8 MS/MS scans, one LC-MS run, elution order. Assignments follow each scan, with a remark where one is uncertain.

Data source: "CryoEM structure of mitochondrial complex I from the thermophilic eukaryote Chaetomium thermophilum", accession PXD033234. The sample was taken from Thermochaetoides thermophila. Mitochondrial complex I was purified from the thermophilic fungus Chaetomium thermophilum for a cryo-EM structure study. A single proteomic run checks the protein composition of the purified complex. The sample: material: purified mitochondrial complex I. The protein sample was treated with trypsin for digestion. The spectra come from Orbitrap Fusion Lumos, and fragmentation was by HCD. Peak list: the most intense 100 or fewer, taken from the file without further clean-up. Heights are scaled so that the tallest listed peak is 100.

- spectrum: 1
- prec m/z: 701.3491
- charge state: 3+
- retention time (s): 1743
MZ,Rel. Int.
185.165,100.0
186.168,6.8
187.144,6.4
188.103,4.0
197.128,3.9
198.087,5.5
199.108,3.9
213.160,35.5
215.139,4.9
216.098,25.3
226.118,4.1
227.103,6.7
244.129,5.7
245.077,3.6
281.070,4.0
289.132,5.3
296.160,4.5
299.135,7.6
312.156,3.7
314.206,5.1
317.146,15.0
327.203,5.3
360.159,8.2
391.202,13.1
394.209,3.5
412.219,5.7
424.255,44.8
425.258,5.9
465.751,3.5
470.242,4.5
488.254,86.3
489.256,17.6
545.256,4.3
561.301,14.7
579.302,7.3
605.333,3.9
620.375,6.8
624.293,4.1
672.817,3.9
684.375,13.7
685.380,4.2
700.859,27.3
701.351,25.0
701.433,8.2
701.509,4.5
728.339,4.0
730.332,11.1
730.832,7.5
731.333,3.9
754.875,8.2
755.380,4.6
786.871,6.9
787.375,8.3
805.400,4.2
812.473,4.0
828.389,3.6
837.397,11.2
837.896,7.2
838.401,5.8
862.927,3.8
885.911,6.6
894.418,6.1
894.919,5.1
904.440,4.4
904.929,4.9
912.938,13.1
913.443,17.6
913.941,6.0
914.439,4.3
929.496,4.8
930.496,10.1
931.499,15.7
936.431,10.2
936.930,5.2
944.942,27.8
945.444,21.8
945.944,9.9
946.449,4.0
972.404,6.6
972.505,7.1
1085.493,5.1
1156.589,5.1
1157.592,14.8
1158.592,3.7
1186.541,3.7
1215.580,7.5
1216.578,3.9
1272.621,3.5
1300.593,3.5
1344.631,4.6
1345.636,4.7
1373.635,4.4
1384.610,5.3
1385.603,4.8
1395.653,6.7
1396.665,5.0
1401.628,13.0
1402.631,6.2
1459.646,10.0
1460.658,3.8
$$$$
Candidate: VITNTLDENEC[+57.0215]KPVPPM[+15.9949]K with an M+1 precursor - 99%
Share of listed intensity explained: 72%
From protein: Succinate dehydrogenase [ubiquinone] flavoprotein subunit, mitochondrial (CTHT_0057970, G0SCP6)
Protein's organism: Chaetomium thermophilum
Identified fragments:
185.165,a2
186.168,a2 13C
187.144,internal IT-CO
188.103,internal TN-CO
197.128,internal PV
198.087,internal TN-H2O
213.160,b2
215.139,internal IT
216.098,internal TN
245.077,internal DE
289.132,internal C[+57.0215]K
299.135,internal TNT-H2O
314.206,b3
317.146,internal TNT
327.203,y3-CH4SO
391.202,y3
424.255,y4-CH4SO
425.258,y4-CH4SO 13C
470.242,y4-H2O
488.254,y4
489.256,y4 13C
620.375,y6-CH4SO
672.817,y11++
684.375,y6
685.380,y6 13C
730.332,y12++
730.832,y12++ 13C
731.333,y12++ 13C2
754.875,y13-CH4SO++
755.380,y13-CH4SO++ 13C
786.871,y13++
787.375,y13++ 13C
805.400,y14-CH4SO++
812.473,y7
828.389,y14-H2O++
837.397,y14++
837.896,y14++ 13C
838.401,y14++ 13C2
885.911,y15-NH3++
894.418,y15++
894.919,y15++ 13C
904.440,b16++
912.938,y16-CH4SO++
913.443,y16-CH4SO++ 13C
913.941,y16-CH4SO++ 13C2
914.439,y16-CH4SO++ 13C3
936.431,y16-NH3++
936.930,y16-NH3++ 13C
944.942,y16++
945.444,y16++ 13C
945.944,y16++ 13C2
946.449,y16++ 13C3
972.505,y8
1215.580,y10
1216.578,y10 13C
1344.631,y11
1345.636,y11 13C
1395.653,y12-CH4SO
1396.665,y12-CH4SO 13C
1459.646,y12
1460.658,y12 13C

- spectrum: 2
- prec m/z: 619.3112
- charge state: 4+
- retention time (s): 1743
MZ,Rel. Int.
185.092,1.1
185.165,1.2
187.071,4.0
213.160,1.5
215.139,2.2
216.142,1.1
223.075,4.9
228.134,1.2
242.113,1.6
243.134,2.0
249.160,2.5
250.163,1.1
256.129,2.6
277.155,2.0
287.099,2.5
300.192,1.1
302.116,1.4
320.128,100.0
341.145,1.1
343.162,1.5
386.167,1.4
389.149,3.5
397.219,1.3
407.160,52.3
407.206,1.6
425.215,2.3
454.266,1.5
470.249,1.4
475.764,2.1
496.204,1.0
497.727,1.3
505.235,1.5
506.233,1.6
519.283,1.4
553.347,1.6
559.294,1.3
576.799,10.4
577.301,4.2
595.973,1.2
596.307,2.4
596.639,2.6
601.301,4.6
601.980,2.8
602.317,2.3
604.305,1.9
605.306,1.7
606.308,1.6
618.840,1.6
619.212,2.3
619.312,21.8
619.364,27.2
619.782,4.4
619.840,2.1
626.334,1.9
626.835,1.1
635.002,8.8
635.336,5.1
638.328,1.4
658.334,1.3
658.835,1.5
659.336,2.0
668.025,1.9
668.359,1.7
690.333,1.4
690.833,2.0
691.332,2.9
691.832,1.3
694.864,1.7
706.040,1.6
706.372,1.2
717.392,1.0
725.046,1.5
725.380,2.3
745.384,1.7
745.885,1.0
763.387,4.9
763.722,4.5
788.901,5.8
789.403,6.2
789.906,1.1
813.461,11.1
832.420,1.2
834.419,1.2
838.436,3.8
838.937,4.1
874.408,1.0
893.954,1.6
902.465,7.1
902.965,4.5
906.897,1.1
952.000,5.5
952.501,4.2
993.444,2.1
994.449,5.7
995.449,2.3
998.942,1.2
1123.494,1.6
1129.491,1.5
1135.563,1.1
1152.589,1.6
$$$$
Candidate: DAN[+0.9840]GNVVQVSTHVPPYHERPTR - 75%; else DANGN[+0.9840]VVQVSTHVPPYHERPTR - 10%
From protein: Putative cleft lip and palate protein (CTHT_0028230, G0S7I2)
Protein's organism: Chaetomium thermophilum
Identified fragments for the leading candidate:
187.071,b2
287.099,internal N[+0.9840]GN
386.167,internal N[+0.9840]GNV
425.215,internal VSTH
559.294,y14+++
576.799,y9++
577.301,y9++ 13C
601.980,y15+++
602.317,y15+++ 13C
619.312,p++++
626.334,y10++
626.835,y10++ 13C
635.002,y16+++
635.336,y16+++ 13C
668.025,y17+++
668.359,y17+++ 13C
694.864,y11++
706.040,y18+++
706.372,y18+++ 13C
725.046,y19+++
725.380,y19+++ 13C
745.384,y12++
745.885,y12++ 13C
763.387,y20+++
763.722,y20+++ 13C
788.901,y13++
789.403,y13++ 13C
789.906,y13++ 13C2
838.436,y14++
838.937,y14++ 13C
893.954,y15-NH3++
902.465,y15++
902.965,y15++ 13C
952.000,y16++
952.501,y16++ 13C
1135.563,y9-NH3
1152.589,y9

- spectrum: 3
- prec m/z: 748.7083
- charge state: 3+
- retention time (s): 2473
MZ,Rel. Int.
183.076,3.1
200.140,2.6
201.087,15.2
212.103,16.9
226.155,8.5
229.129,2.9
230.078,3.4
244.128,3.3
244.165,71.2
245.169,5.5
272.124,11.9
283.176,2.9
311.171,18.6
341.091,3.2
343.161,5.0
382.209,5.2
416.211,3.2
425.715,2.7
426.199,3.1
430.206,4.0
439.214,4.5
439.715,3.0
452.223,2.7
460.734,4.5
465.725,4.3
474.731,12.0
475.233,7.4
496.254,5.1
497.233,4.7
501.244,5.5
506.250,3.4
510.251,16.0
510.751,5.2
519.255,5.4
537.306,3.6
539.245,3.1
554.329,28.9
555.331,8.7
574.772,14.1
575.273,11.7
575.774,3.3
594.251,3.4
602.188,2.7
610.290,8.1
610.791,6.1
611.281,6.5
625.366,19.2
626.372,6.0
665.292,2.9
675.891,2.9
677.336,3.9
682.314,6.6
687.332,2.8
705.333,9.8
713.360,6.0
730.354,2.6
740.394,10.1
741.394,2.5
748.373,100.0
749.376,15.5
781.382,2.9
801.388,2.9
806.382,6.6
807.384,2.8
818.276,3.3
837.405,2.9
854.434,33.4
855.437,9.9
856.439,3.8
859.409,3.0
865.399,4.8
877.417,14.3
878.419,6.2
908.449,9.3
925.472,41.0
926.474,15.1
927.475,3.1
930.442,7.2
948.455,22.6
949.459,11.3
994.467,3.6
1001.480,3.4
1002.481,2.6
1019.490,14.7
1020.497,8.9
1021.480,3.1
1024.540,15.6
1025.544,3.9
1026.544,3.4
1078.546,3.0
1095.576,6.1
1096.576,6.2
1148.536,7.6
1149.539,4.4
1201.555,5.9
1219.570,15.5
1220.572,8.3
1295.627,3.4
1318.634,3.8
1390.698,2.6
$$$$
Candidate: FGDKAWTAAAEAVANDAPNVPK with an M+1 precursor - 99%
Share of listed intensity explained: 87%
From protein: J domain-containing protein (CTHT_0047810, G0SAU4)
Protein's organism: Chaetomium thermophilum
Identified fragments:
183.076,internal AE-H2O
200.140,internal KA
201.087,internal AE
212.103,internal PN
226.155,y2-H2O
230.078,internal ND
244.128,internal DK
244.165,y2
245.169,y2 13C
272.124,internal AAE
311.171,internal PNV
343.161,internal AAAE
382.209,internal APNV
430.206,b4-H2O
439.214,b8++
439.715,b8++ 13C
465.725,b9-H2O++
474.731,b9++
475.233,b9++ 13C
501.244,b5-H2O
510.251,b10++
510.751,b10++ 13C
519.255,b5
537.306,y5-NH3
554.329,y5
555.331,y5 13C
574.772,b11++
575.273,b11++ 13C
575.774,b11++ 13C2
610.290,b12++
610.791,b12++ 13C
625.366,y6
626.372,y6 13C
677.336,a6
705.333,b6
740.394,y7
741.394,y7 13C
748.373,p+++
806.382,b7
807.384,b7 13C
837.405,y8-NH3
854.434,y8
855.437,y8 13C
856.439,y8 13C2
859.409,b8-H2O
877.417,b8
878.419,b8 13C
908.449,y9-NH3
925.472,y9
926.474,y9 13C
927.475,y9 13C2
930.442,b9-H2O
948.455,b9
949.459,b9 13C
1001.480,b10-H2O
1002.481,b10-H2O 13C
1019.490,b10
1020.497,b10 13C
1024.540,y10
1025.544,y10 13C
1026.544,y10 13C2
1078.546,y11-NH3
1095.576,y11
1096.576,y11 13C
1148.536,b11
1149.539,b11 13C
1201.555,b12-H2O
1219.570,b12
1220.572,b12 13C
1318.634,b13

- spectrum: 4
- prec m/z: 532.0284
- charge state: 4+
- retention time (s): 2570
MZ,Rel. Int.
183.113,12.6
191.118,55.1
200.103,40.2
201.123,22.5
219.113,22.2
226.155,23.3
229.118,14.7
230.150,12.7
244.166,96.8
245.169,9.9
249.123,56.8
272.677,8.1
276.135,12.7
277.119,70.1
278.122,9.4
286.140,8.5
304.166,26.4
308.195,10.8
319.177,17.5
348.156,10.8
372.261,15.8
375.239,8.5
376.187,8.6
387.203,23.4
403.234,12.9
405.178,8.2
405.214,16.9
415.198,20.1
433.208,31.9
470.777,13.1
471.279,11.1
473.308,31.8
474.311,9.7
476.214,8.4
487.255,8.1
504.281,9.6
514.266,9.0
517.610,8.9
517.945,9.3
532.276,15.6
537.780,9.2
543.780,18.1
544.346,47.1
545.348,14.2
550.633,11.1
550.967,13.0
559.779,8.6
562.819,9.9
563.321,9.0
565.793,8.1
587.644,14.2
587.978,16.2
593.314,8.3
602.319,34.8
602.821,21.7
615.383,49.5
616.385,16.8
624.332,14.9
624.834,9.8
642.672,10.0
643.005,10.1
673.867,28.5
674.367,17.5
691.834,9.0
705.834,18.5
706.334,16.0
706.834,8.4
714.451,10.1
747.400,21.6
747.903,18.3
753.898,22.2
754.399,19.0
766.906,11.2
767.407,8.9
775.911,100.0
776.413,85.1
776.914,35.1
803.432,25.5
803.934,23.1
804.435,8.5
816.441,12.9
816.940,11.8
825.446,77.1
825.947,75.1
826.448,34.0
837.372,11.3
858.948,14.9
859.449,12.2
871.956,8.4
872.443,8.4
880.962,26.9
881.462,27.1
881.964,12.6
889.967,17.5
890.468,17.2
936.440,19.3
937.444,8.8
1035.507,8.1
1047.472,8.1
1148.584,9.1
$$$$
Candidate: not identified

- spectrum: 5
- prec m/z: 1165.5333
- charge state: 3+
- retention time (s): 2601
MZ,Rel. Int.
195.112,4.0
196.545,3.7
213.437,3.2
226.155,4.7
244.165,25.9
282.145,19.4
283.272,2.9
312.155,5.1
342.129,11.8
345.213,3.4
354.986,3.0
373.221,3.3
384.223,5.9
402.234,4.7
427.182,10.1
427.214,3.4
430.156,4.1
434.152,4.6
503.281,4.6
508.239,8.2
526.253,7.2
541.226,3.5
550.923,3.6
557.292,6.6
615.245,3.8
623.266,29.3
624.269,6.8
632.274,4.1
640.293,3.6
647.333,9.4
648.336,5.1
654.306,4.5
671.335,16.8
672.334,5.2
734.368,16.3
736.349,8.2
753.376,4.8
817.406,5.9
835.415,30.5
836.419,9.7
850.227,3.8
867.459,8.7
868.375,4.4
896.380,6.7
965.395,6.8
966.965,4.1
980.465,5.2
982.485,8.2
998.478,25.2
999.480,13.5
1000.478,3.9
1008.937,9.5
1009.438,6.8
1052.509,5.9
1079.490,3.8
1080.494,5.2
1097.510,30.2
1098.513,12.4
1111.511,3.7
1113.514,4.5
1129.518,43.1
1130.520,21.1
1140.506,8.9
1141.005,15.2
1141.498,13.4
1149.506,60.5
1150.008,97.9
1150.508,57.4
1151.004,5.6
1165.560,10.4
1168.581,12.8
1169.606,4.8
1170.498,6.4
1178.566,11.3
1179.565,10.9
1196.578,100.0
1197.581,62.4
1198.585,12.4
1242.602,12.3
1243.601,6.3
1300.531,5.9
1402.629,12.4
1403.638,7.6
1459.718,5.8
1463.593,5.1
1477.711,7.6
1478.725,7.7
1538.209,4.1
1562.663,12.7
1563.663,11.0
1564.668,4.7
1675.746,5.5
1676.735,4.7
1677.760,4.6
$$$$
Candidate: KLGEENPVDDVPPSPEDLC[+57.0215]C[+57.0215]IMYTSGSTGTPK with an M+1 precursor - 99%
Share of listed intensity explained: 89%
From protein: AMP-dependent synthetase/ligase domain-containing protein (CTHT_0030170, G0S3P9)
Protein's organism: Chaetomium thermophilum
Identified fragments:
195.112,internal PP
226.155,y2-H2O
244.165,y2
282.145,internal PPS
312.155,internal PVD
342.129,internal PED
345.213,y3
384.223,y4-H2O
402.234,y4
427.182,internal PVDD
430.156,internal GEEN
434.152,internal LC[+57.0215]C[+57.0215]
503.281,y5
508.239,internal PPSPE
526.253,internal PVDDV
557.292,b5
615.245,internal PEDLC[+57.0215]
623.266,internal PPSPED
624.269,internal PPSPED 13C
647.333,y7
648.336,y7 13C
654.306,b6-NH3
671.335,b6
672.334,b6 13C
734.368,y8
817.406,y9-H2O
835.415,y9
836.419,y9 13C
867.459,b8
980.465,y10-H2O
982.485,b9
998.478,y10
999.480,y10 13C
1000.478,y10 13C2
1008.937,y18++
1009.438,y18++ 13C
1079.490,b10-H2O
1080.494,b10-H2O 13C
1097.510,b10
1098.513,b10 13C
1111.511,y11-H2O
1129.518,y11
1130.520,y11 13C
1140.506,y21-H2O++
1141.005,y21-H2O++ 13C
1141.498,y21-H2O++ 13C2
1149.506,y21++
1150.008,y21++ 13C
1150.508,y21++ 13C2
1151.004,y21++ 13C3
1168.581,a11
1178.566,b11-H2O
1179.565,b11-H2O 13C
1196.578,b11
1197.581,b11 13C
1198.585,b11 13C2
1242.602,y12
1243.601,y12 13C
1402.629,y13
1403.638,y13 13C
1477.711,b14
1478.725,b14 13C
1562.663,y14
1563.663,y14 13C
1564.668,y14 13C2
1675.746,y15
1676.735,y15 13C

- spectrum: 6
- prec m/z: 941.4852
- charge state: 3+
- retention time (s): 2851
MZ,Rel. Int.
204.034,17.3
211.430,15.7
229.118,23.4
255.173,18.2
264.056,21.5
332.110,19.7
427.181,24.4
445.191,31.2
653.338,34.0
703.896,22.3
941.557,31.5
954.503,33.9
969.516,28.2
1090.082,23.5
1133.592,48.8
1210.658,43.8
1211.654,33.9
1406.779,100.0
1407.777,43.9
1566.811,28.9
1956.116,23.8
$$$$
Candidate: LDSELSGNVIDLC[+57.0215]PVGALTSKPYAFR - 90%
Share of listed intensity explained: 70%
From protein: NADH-ubiquinone oxidoreductase 78 kDa subunit, mitochondrial (CTHT_0005960, G0RYA1)
Protein's organism: Chaetomium thermophilum
Identified fragments:
229.118,b2
332.110,internal DSE
427.181,b4-H2O
445.191,b4
653.338,y5
703.896,y13++
954.503,y17++
969.516,y8
1210.658,y11
1211.654,y11 13C
1406.779,y13
1407.777,y13 13C
1566.811,y14

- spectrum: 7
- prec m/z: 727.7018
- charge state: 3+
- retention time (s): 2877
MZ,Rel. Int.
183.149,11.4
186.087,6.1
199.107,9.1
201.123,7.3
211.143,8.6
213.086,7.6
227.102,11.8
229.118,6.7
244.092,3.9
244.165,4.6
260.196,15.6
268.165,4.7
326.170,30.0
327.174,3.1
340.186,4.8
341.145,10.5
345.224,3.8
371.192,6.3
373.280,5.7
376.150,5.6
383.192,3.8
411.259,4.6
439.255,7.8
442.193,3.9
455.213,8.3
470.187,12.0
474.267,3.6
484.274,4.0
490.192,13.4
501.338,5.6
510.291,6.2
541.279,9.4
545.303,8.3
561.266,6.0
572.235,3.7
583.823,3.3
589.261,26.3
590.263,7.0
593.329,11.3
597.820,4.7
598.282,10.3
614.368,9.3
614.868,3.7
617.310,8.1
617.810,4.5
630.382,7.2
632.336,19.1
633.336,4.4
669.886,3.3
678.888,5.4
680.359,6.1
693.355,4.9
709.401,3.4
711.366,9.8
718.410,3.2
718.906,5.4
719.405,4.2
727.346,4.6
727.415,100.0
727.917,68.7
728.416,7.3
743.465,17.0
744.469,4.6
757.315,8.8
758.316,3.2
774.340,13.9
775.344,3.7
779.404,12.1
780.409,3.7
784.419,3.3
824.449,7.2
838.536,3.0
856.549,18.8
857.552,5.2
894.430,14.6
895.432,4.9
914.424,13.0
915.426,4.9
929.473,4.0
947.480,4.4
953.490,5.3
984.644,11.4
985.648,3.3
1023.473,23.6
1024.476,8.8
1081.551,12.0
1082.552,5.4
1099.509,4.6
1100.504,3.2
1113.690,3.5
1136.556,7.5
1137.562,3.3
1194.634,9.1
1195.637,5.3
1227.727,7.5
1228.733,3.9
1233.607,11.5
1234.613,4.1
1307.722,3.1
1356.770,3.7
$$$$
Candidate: LSINAVEGYPLEDFSAEAVR with an M+1 precursor - 99%
Share of listed intensity explained: 20%
From protein: ATP synthase subunit delta, mitochondrial (CTHT_0024170, G0S5B0)
Protein's organism: Chaetomium thermophilum
Identified fragments:
201.123,b2
340.186,internal PLE
345.224,y3
371.192,internal AEAV
455.213,internal PLED
474.267,y4
545.303,y5
617.310,y11++
617.810,y11++ 13C
632.336,y6
633.336,y6 13C
779.404,y7
780.409,y7 13C
784.419,b8
894.430,y8
895.432,y8 13C
929.473,b9-H2O
947.480,b9
1023.473,y9
1024.476,y9 13C
1136.556,y10
1137.562,y10 13C
1233.607,y11
1234.613,y11 13C

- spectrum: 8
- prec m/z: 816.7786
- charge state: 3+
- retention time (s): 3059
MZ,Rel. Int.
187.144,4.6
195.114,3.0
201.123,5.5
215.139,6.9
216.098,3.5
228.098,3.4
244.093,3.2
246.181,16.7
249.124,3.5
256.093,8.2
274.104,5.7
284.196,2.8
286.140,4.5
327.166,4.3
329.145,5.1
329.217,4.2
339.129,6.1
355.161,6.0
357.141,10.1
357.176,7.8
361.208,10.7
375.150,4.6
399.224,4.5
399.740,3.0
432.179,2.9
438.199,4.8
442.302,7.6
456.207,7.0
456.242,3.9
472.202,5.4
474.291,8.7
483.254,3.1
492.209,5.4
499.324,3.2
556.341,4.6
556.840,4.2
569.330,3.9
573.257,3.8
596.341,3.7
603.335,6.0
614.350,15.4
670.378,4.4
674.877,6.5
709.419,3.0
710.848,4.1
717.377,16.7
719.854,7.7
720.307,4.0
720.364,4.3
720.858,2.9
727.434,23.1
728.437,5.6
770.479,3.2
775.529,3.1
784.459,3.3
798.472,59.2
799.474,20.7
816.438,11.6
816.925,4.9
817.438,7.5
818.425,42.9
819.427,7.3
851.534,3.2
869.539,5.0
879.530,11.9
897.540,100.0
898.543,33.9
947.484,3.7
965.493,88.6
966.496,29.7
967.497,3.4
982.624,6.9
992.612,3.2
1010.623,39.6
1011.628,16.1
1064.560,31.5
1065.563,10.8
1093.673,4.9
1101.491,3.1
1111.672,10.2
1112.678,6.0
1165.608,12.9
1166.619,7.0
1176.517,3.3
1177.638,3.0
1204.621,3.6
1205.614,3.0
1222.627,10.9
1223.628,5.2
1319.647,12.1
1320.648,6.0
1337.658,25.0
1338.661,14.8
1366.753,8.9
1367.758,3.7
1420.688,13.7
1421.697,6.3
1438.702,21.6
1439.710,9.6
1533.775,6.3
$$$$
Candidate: KSILGDIAVLTN[+0.9840]GTVFTNELDVK - 90%
Share of listed intensity explained: 87%
From protein: Mitochondrial heat shock protein 60-like protein (CTHT_0006080, G0RYB3)
Protein's organism: Chaetomium thermophilum
Identified fragments:
187.144,internal LT-CO
201.123,internal SI
215.139,internal LT
216.098,internal TN
244.093,internal NE
246.181,y2
249.124,internal FT
256.093,internal TN[+0.9840]G-H2O
274.104,internal TN[+0.9840]G
284.196,internal ILG
286.140,internal LGD
329.217,b3
357.176,internal NEL
361.208,y3
375.150,internal TN[+0.9840]GT
399.224,internal ILGD
399.740,b8++
442.302,b4
472.202,internal NELD
474.291,y4
483.254,y8++
492.209,internal FTNE
499.324,b5
556.341,b11++
556.840,b11++ 13C
596.341,b6-H2O
603.335,y5
614.350,b6
709.419,b7-H2O
710.848,y13-H2O++
717.377,y6
719.854,y13++
727.434,b7
728.437,b7 13C
770.479,a8
798.472,b8
799.474,b8 13C
818.425,y7
819.427,y7 13C
869.539,a9
879.530,b9-H2O
897.540,b9
898.543,b9 13C
947.484,y8-H2O
965.493,y8
966.496,y8 13C
967.497,y8 13C2
982.624,a10
992.612,b10-H2O
1010.623,b10
1011.628,b10 13C
1064.560,y9
1065.563,y9 13C
1111.672,b11
1112.678,b11 13C
1165.608,y10
1166.619,y10 13C
1204.621,y11-H2O
1205.614,y11-H2O 13C
1222.627,y11
1223.628,y11 13C
1319.647,y12-H2O
1320.648,y12-H2O 13C
1337.658,y12
1338.661,y12 13C
1366.753,b14-H2O
1367.758,b14-H2O 13C
1420.688,y13-H2O
1421.697,y13-H2O 13C
1438.702,y13
1439.710,y13 13C
1533.775,y14-H2O